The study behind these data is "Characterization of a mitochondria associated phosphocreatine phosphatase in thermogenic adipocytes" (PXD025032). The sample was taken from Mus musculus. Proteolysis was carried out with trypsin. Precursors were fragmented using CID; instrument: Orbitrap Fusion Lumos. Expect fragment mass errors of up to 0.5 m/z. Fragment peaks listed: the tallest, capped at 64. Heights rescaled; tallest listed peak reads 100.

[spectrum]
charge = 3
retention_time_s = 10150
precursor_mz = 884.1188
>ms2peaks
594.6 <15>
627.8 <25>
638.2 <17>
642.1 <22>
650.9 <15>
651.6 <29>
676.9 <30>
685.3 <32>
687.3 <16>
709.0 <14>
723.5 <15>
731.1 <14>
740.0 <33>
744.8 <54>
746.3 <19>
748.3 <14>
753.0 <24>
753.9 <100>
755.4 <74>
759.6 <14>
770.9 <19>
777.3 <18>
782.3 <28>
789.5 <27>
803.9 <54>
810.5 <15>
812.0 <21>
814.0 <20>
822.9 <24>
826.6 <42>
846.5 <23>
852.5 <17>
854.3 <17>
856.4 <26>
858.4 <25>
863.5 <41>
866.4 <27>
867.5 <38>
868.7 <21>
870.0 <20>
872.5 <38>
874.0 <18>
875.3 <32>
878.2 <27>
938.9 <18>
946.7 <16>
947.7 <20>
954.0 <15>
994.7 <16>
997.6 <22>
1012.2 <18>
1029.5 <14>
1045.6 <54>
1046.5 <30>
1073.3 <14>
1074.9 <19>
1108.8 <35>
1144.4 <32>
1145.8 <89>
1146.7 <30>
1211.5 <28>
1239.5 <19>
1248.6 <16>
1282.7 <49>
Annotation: 1045.6 y9 | 1144.4 y10 | 846.5 y15²⁺ | 946.7 y17²⁺ | 759.6 b5 | 858.4 b6 | 1145.8 b9 | 1282.7 b10 | 803.9 b13²⁺ | 685.3 y12²⁺ or b11²⁺ | 1146.7 b9 iso1
Match: [TMT6plex]-DTLTVVTADHSHVFTFGGYTPR
Conf.: 99%
Theoretical neutral mass: 2649.3390 Da
Precursor mass error: -1.7 ppm
Bonds covered: 7 of 21